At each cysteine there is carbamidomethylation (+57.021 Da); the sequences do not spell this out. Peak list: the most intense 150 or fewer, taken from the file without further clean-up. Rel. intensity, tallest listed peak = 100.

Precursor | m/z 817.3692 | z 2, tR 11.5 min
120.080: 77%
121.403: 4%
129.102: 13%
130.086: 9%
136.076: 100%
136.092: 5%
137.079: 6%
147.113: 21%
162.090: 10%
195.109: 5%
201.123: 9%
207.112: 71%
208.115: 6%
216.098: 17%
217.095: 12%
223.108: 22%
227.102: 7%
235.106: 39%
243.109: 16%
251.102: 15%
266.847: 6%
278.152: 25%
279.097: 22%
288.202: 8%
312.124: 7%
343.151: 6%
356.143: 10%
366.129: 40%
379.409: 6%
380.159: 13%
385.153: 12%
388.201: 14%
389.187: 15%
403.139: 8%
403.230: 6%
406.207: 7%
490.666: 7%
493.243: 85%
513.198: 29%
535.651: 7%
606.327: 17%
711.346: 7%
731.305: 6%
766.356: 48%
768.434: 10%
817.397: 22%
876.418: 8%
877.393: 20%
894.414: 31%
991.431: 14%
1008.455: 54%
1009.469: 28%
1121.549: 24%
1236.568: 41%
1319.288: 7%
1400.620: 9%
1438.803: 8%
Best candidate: FSYDLNQCISQMK (prob. 0.99)
PTMs: only the fixed ones; Elemental formula: C70H108N18O23S2; Calculated mass: 1632.7276 Da; Precursor error: -2.3 ppm; Explained intensity: 82%; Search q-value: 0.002; Neutral mass: 1632.724 Da; Stretches of unproven order: F1-S2
Matched peaks: 147.113 is y1; 278.152 is y2; 406.207 is y3; 493.243 is y4; 606.327 is y5; 766.356 is y6; 894.414 is y7; 1008.455 is y8; 1121.549 is y9; 1236.568 is y10; 235.106 is b2; 513.198 is b4; 129.102 is y1-H2O; 130.086 is y1-NH3; 388.201 is y3-H2O; 389.187 is y3-NH3; 877.393 is y7-NH3; 991.431 is y8-NH3; 217.095 is b2-H2O; 380.159 is b3-H2O; 207.112 is a2; 201.123 is IS internal; 216.098 is SQ internal; 223.108 is SY-CO internal; 243.109 is NQ internal; 251.102 is SY internal; 279.097 is YD internal; 366.129 is SYD internal; 403.139 is NQC internal; 120.080 is Imm-F; 136.076 is Imm-Y; 137.079 is Imm-Y 13C; 208.115 is a2 13C

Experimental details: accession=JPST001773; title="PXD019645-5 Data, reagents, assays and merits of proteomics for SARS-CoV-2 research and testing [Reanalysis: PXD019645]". The digest was prepared with trypsin. Data acquired on Orbitrap Fusion Lumos.